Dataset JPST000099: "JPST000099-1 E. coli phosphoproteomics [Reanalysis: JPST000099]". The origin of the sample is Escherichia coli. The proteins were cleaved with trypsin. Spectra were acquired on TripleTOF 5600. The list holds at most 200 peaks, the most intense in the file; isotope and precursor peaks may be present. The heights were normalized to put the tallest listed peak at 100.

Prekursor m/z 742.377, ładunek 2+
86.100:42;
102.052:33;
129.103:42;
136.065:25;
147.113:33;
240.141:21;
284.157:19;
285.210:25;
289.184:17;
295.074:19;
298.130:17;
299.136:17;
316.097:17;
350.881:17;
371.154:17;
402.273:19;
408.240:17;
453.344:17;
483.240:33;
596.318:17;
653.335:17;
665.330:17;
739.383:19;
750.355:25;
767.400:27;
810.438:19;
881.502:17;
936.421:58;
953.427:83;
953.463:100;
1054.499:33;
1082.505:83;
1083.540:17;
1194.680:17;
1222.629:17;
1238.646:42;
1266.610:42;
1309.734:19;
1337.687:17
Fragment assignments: 129.103 is y1-H2O+; 147.113 is y1+; 289.184 is y3+; 402.273 is y4+; 483.240 is b3+; 596.318 is b4+; 653.335 is b5+; 750.355 is b6-NH3+; 767.400 is b6+; 936.421 is b8-NH3+; 953.463 is b8+; 1054.499 is a9+; 1082.505 is b9+; 1266.610 is b11+
Interpretation: RYYLGNADEIAAK
Estimated probability: 99%
Modifications: none; Calculated monoisotopic mass: 1482.7467 Da; Bonds covered: 9 of 12; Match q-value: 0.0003; Protein match: 2,3-bisphosphoglycerate-dependent phosphoglycerate mutase (gpmA, P62709); Species: Escherichia coli; Precursor neutral mass: 1482.739 Da; Order not fixed by the main ion series: R1-Y3, A7-D8